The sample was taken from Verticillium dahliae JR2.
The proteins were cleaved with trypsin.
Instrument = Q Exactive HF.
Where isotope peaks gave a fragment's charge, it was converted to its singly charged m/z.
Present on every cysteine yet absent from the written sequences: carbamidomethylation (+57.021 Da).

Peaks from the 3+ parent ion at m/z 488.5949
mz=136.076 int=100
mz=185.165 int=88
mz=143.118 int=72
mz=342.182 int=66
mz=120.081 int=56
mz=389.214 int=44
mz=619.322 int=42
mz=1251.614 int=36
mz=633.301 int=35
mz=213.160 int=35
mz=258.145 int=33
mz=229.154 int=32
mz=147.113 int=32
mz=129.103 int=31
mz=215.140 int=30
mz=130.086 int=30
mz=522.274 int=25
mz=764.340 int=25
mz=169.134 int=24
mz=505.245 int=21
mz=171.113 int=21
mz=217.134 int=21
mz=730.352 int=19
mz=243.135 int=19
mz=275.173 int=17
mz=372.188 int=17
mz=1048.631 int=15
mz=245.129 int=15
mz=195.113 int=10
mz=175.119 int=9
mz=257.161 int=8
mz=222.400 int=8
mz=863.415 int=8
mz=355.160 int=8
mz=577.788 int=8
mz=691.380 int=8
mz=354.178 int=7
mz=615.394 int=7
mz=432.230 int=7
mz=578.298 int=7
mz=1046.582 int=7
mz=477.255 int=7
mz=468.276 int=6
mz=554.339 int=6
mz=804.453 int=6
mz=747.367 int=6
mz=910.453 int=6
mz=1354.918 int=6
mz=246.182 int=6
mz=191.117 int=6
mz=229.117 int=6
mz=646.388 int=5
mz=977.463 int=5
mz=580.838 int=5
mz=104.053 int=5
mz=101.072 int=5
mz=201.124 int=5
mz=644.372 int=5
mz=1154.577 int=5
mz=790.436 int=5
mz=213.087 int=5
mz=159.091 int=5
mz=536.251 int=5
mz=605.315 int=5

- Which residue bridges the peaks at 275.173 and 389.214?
  Difference 114.041, in line with asparagine (N) (residue mass 114.043).

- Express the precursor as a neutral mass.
  1462.763 Da, obtained as 3 × (m/z − 1.00728).

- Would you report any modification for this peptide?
  No, nothing to report.

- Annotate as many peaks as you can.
    147.113 y1 +K
  275.173 y2 +Q
  389.214 y3 +N
  195.113 y3(2+)
  619.322 y5 +MV
  747.367 y6 +Q
  910.453 y7 +Y
  1154.577 y9 +PF
  577.788 y9(2+)
  1251.614 y10 +P
  213.160 b2 +IV
  554.339 b5 +PPF
  129.103 y1-18
  130.086 y1-17
  257.161 y2-18
  258.145 y2-17
  372.188 y3-17
  730.352 y6-17
  185.165 a2
  217.134 internal PF-28
  245.129 internal PF
  342.182 internal PPF
  505.245 internal PPFY
  536.251 internal PFYQ
  633.301 internal PPFYQ
  101.072 imm. Q
  104.053 imm. M
  120.081 imm. F
  136.076 imm. Y

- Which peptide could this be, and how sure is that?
  IVPPFYQMVNQK (secure)

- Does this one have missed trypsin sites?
  Zero missed sites.